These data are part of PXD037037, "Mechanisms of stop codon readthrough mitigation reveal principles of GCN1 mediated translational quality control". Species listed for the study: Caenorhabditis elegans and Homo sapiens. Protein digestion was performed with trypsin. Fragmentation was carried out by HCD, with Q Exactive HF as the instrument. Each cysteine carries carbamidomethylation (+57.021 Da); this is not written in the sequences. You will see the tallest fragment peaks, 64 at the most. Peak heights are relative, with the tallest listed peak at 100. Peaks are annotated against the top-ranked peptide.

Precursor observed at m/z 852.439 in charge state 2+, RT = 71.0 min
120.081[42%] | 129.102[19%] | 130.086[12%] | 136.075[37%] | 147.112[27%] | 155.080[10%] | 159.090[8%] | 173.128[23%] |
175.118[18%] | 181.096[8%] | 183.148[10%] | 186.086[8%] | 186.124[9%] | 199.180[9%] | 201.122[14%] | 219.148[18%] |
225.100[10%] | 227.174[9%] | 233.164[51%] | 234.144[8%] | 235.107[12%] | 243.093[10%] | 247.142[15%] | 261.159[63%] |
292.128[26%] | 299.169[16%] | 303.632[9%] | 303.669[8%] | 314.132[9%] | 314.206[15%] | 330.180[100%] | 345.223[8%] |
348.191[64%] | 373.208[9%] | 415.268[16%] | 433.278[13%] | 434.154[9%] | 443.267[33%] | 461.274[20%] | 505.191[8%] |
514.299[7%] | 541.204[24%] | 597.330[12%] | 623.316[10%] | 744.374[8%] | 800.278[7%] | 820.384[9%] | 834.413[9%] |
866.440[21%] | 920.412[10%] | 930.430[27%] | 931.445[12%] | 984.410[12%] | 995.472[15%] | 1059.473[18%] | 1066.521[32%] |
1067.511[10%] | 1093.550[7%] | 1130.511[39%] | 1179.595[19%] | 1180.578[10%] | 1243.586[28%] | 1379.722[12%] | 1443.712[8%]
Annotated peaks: 147.112 = y1 +K | 597.330 = y5 | 744.374 = y6 +M(+15.99) | 930.430 = y8 +GE | 1059.473 = y9 +E | 1130.511 = y10 +A | 1243.586 = y11 +I | 1443.712 = y13 +SI | 261.159 = b2 +IF | 348.191 = b3 +S | 461.274 = b4 +I | 129.102 = y1-H2O | 130.086 = y1-NH3 | 314.206 = y3-NH3 | 995.472 = y9-CH4SO | 1179.595 = y11-CH4SO | 330.180 = b3-H2O | 443.267 = b4-H2O | 233.164 = a2 | 433.278 = a4 | 173.128 = internal SI-CO | 199.180 = internal II-CO | 201.122 = internal SI | 227.174 = internal II | 235.107 = internal FS | 120.081 = F immonium
Rank 1: IFSIIAEGEM(+15.99)HEAIK
Conf.: very high, 99%
Molecular formula: C76H122N18O24S | Monoisotopic mass: 1702.8600 Da | Explained intensity: 59% | Bond coverage: 9 of 14 | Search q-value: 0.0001 | From protein: Importin-5 (IPO5, O00410) | Location: 1038-1052 | Species: Homo sapiens | Measured neutral mass: 1702.863 Da | Residues whose order the peaks leave open: I1-F2, G8-E9, H11-I14